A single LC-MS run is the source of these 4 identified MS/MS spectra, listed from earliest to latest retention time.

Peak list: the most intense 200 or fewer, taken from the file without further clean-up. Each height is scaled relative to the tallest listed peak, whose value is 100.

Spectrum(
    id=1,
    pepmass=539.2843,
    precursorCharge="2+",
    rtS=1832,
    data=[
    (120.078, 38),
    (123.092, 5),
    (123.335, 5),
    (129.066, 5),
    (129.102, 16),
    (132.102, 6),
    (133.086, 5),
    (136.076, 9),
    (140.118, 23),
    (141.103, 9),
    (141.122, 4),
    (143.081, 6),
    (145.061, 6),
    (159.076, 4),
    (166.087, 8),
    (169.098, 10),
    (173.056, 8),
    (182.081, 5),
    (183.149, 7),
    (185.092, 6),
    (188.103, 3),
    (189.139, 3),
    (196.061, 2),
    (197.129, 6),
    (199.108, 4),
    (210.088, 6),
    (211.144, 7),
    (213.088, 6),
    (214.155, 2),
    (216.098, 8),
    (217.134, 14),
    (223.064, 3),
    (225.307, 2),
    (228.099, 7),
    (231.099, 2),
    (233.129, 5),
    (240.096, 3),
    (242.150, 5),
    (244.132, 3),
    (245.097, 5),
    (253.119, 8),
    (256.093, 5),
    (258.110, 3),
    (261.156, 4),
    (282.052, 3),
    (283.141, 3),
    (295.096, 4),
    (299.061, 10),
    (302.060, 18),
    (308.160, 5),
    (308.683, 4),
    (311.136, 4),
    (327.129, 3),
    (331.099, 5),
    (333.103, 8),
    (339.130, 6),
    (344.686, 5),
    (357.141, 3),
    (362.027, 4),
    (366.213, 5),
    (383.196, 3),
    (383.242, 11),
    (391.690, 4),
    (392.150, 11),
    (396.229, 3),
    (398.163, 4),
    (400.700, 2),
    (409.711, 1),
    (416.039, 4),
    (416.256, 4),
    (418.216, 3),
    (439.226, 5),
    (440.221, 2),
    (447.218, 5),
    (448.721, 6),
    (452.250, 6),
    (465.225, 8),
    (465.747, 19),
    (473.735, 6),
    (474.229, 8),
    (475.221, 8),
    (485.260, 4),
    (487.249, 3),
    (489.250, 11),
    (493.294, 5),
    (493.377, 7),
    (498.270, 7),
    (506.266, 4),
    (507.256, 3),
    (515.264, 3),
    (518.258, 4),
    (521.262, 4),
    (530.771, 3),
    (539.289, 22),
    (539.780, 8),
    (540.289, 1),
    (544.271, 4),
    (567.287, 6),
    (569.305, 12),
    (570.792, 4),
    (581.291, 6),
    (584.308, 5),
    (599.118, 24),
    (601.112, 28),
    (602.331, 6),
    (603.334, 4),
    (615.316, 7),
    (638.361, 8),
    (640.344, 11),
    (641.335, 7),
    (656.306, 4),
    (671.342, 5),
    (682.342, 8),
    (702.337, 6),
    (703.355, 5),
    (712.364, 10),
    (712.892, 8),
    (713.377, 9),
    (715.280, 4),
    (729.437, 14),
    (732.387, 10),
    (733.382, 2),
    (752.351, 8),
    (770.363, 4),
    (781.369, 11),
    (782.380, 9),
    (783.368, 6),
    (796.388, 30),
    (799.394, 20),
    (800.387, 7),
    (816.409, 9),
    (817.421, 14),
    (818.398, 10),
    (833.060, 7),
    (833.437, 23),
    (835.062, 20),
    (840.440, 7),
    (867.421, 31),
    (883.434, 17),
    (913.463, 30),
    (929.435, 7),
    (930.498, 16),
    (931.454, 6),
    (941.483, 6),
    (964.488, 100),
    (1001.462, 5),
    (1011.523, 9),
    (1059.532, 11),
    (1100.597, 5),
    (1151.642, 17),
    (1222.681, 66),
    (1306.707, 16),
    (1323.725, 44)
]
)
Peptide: IPANTEKASF
Conf.: 99%
Not ruled out: none
Bonds covered: 8 of 9; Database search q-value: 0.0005; Protein match: SLP adapter and CSK-interacting membrane protein (SCIMP, Q6UWF3); Measured neutral mass: 1076.554 Da; Stretches of unproven order: K7-A8
Peak assignments:
166.087 y1+
183.149 a2+
211.144 b2+
253.119 y2+
283.141 internal PAN
396.229 b4+
452.250 y4+
473.735 y9-H2O++
474.229 y9-NH3++
530.771 p-NH3++
581.291 y5+
682.342 y6+
796.388 y7+
867.421 y8+
964.488 y9+

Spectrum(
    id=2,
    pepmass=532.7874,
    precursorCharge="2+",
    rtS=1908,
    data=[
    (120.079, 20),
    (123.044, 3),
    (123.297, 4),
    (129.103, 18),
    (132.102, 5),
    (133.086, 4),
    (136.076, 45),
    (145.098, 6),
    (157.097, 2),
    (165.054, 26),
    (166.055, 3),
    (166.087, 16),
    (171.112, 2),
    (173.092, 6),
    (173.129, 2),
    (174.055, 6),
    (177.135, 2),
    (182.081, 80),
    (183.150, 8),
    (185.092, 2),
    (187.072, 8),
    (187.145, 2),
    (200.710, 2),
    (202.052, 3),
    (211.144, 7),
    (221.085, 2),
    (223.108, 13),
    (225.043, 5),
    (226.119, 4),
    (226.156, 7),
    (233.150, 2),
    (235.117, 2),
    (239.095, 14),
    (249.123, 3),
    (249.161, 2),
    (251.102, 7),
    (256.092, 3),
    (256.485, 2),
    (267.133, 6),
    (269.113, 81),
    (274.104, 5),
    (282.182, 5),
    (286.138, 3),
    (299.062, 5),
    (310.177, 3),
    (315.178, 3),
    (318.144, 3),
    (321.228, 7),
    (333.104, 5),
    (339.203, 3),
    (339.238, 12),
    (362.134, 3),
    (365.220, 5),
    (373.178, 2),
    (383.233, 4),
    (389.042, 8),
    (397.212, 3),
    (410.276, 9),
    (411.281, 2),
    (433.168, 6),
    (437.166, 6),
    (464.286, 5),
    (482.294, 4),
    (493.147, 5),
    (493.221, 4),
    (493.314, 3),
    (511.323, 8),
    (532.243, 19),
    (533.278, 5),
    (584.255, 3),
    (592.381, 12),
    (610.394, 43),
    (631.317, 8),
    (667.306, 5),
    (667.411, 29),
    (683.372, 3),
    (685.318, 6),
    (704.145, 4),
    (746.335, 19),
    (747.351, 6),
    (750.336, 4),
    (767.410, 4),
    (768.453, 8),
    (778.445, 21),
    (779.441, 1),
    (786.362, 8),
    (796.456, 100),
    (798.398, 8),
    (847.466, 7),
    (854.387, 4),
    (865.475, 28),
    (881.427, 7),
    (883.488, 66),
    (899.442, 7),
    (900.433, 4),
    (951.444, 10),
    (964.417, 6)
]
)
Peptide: KPIATVGESY
Conf.: 99%
Not ruled out: none
Bonds covered: 8 of 9; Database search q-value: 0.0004; Protein match: Focadhesin (FOCAD, Q5VW36); Measured neutral mass: 1063.560 Da; Stretches of unproven order: K1-P2
Peak assignments:
129.103 internal VG-CO
136.076 immonium Y
145.098 internal AT-CO
157.097 internal VG
173.092 internal AT
182.081 y1+
187.072 internal GE
226.156 b2+
251.102 y2-H2O+
256.092 internal GES-H2O
269.113 y2+
274.104 internal GES
282.182 internal PIA
286.138 internal VGE
321.228 b3-H2O+
339.238 b3+
410.276 b4+
411.281 b4+ isotope
437.166 y4-H2O+
482.294 internal PIATV
493.314 b5-H2O+
511.323 b5+
592.381 b6-H2O+
610.394 b6+
667.411 b7+
778.445 b8-H2O+
796.456 b8+
865.475 b9-H2O+
883.488 b9+
Apparently also in the isolation window: LPKNEDTTF/2 at m/z 532.77, with y1+ 166.087, b2+ 211.144, y2+ 267.133, b7+ 798.398, y7+ 854.387, b8+ 899.442, y8+ 951.444

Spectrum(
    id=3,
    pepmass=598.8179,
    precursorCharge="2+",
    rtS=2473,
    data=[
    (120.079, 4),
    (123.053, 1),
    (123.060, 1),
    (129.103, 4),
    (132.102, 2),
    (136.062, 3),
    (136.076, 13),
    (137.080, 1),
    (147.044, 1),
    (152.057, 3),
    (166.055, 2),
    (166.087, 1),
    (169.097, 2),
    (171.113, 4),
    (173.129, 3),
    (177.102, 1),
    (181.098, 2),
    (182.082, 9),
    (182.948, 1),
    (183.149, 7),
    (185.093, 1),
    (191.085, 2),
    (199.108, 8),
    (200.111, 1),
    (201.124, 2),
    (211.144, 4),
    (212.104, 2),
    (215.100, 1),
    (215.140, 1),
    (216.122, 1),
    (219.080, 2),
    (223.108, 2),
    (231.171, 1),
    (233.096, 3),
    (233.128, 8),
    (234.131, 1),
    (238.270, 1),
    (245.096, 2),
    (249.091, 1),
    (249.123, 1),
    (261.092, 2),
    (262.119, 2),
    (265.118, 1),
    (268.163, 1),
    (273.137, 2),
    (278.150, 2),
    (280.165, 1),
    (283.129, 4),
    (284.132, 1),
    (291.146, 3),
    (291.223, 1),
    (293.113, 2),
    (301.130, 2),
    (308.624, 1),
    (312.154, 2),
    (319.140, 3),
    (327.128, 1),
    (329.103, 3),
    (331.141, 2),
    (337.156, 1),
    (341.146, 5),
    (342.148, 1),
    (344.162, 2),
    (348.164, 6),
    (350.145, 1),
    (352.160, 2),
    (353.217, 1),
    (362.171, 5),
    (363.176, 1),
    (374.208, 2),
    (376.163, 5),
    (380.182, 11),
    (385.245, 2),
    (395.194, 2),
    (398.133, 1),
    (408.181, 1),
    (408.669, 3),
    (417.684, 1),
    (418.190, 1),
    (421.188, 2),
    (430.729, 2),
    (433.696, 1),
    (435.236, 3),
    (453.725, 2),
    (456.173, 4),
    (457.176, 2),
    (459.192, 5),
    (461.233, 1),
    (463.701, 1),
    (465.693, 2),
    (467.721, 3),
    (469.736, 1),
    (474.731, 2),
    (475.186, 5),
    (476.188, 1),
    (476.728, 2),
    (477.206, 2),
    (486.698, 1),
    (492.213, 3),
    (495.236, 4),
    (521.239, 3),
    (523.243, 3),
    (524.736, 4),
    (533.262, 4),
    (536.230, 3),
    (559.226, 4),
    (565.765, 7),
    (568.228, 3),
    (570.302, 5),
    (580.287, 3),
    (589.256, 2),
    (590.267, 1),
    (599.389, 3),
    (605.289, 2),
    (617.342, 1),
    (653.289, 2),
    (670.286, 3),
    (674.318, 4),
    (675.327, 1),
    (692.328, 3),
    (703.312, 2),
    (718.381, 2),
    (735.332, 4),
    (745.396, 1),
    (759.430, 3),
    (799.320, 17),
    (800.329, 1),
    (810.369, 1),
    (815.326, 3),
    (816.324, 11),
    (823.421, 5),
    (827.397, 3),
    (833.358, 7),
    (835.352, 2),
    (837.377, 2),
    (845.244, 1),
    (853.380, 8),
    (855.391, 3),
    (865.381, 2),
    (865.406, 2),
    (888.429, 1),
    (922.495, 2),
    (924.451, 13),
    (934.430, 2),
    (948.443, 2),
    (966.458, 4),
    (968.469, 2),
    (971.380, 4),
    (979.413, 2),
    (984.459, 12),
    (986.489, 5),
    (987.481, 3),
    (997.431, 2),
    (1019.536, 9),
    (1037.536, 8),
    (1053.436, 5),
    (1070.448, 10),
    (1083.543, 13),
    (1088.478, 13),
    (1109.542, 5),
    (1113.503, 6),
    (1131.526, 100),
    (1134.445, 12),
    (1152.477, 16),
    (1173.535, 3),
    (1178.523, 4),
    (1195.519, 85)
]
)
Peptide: LPYSEKM(+15.99)TVL
Conf.: 90%
Not ruled out: none
Bonds covered: 8 of 9; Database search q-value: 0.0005; Protein match: Structural maintenance of chromosomes protein 5 (SMC5, Q8IY18); Measured neutral mass: 1195.621 Da; Stretches of unproven order: E5-K6
Peak assignments:
132.102 y1+
136.076 immonium Y
137.080 immonium Y isotope
183.149 a2+
211.144 b2+
231.171 y2+
374.208 b3+
461.233 b4+
474.731 b8-H2O++
533.262 b9++
718.381 b6+
759.430 y7-CH4SO+
823.421 y7+
865.406 b7+
922.495 y8-CH4SO+
948.443 b8-H2O+
966.458 b8+
968.469 y8-H2O+
986.489 y8+
1019.536 y9-CH4SO+
1083.543 y9+

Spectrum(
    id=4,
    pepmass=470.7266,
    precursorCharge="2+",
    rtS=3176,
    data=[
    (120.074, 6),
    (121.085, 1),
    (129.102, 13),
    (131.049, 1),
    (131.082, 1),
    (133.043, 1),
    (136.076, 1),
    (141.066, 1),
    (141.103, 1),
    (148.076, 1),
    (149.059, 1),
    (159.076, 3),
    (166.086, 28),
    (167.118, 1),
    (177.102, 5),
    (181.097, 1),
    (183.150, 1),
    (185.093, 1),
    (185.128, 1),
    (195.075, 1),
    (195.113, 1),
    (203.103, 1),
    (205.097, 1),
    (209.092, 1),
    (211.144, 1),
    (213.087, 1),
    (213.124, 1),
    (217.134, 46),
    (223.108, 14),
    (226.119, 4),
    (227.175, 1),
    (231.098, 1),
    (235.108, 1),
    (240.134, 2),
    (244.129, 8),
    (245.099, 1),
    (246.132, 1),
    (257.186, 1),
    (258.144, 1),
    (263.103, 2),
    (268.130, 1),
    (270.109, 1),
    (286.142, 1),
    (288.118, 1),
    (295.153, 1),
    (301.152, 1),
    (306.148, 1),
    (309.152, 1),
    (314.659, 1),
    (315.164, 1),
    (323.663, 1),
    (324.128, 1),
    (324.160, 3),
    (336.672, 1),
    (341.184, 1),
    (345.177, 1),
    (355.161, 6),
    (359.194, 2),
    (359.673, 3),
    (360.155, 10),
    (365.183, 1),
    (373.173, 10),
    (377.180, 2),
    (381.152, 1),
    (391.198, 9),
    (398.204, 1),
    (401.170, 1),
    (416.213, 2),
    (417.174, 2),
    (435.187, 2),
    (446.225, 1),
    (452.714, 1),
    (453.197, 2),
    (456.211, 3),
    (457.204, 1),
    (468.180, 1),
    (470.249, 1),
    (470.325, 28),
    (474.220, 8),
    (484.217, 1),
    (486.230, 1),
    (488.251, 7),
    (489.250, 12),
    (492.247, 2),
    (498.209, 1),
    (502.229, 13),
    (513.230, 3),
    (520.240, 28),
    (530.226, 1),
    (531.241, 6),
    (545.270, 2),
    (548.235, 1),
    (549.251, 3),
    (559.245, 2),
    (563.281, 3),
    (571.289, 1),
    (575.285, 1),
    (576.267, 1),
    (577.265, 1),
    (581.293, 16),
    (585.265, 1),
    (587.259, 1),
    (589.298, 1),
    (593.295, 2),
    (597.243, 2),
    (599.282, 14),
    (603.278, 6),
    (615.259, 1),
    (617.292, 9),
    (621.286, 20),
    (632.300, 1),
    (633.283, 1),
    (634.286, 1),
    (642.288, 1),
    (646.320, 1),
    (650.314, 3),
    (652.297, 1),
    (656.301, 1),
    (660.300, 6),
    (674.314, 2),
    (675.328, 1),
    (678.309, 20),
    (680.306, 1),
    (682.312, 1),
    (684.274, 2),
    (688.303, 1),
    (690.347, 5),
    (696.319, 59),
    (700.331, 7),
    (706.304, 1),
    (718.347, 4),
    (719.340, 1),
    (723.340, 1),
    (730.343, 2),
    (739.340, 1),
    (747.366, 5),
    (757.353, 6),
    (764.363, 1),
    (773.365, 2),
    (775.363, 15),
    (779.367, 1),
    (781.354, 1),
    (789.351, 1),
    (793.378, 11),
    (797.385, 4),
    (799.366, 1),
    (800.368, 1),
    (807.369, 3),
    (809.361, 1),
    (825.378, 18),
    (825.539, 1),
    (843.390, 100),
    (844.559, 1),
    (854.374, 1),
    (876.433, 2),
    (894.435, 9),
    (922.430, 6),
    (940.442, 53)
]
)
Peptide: PFDKETGF
Conf.: 99%
Not ruled out: none
Bonds covered: 7 of 7; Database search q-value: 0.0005; Protein match: SRA stem-loop-interacting RNA-binding protein, mitochondrial (SLIRP, Q9GZT3); Measured neutral mass: 939.439 Da; Stretches of unproven order: none
Peak assignments:
131.082 internal TG-CO
141.066 internal TG-H2O
148.076 y1-H2O+
159.076 internal TG
166.086 y1+
203.103 internal ET-CO
205.097 y2-H2O+
213.087 internal ET-H2O
217.134 a2+
223.108 y2+
231.098 internal ET
235.108 internal FD-CO
240.134 internal KE-H2O
244.129 internal DK
258.144 internal KE
263.103 internal FD
270.109 internal ETG-H2O
288.118 internal ETG
306.148 y3-H2O+
309.152 b5++
324.160 y3+
341.184 internal KET-H2O
355.161 internal DKE-H2O
359.194 internal KET
359.673 b6++
360.155 b3+
373.173 internal DKE
391.198 internal FDK
416.213 internal KETG
435.187 y4-H2O+
453.197 y4+
474.220 internal DKET
488.251 b4+
520.240 internal FDKE
563.281 y5-H2O+
581.293 y5+
589.298 a5+
599.282 b5-H2O+
617.292 b5+
678.309 y6-H2O+
690.347 a6+
696.319 y6+
700.331 b6-H2O+
718.347 b6+
747.366 a7+
757.353 b7-H2O+
775.363 b7+
825.378 y7-H2O+
843.390 y7+
940.442 p+

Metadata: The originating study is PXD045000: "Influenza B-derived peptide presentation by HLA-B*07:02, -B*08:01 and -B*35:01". This one is from Homo sapiens. Sample details: strain: C1R.B*35:01; material: B-lymphoblastoid cells; genotype: transfected with HLA-B*35:01; treatment: uninfected; extract: HLA class I peptides immunopurified with W6/32 antibody; fraction: pool 2. The workflow contained no protease digestion step. Tandem mass spectra were obtained on Q Exactive.